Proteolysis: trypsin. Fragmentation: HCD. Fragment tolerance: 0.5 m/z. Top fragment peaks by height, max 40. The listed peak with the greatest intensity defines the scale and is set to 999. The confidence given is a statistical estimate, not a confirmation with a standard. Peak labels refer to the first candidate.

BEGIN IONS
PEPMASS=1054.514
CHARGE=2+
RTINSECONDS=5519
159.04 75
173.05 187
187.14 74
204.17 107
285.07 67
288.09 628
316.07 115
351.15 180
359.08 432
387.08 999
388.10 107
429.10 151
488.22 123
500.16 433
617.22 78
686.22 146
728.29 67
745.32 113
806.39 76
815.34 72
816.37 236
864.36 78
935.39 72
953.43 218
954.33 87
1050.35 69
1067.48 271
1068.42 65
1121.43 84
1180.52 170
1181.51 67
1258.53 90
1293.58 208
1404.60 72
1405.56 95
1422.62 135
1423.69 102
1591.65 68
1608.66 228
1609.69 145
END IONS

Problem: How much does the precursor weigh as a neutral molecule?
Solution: 2107.013 Da = 2 × (m/z − 1.00728).

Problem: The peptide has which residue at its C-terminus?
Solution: The residue is lysine (K).

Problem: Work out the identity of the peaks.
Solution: 387.08 (b3); 288.09 (b2); 500.16 (b4); 359.08 (a3); 1067.48 (y9); 816.37 (y7); 1608.66 (y13); 953.43 (y8); 1293.58 (y11); 173.05 (b1); 351.15 (y3); 1180.52 (y10); 686.22 (b5); 1609.69 (y13 iso1); 1422.62 (y12); 488.22 (y4); 745.32 (y6); 204.17 (y2); 388.10 (b3 iso1); 1423.69 (y12 iso1); 1405.56 (y12-17); 954.33 (y8 iso1); 617.22 (y5); 159.04 (W immonium); 187.14 (y2-17); 815.34 (b6); 935.39 (y8-18); 1404.60 (y12-18); 1050.35 (y9-17); 1591.65 (y13-17); 1181.51 (y10 iso1); 728.29 (y6-17); 1068.42 (y9 iso1)

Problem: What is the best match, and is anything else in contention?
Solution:
* [Carbamyl]-EDVIWELLNHAQEHFGK, high, 90%

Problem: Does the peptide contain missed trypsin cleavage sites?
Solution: No missed sites.

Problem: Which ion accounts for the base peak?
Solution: Peak at m/z 387.08, assigned b3: the first 3 residues (EDV), charge 1+.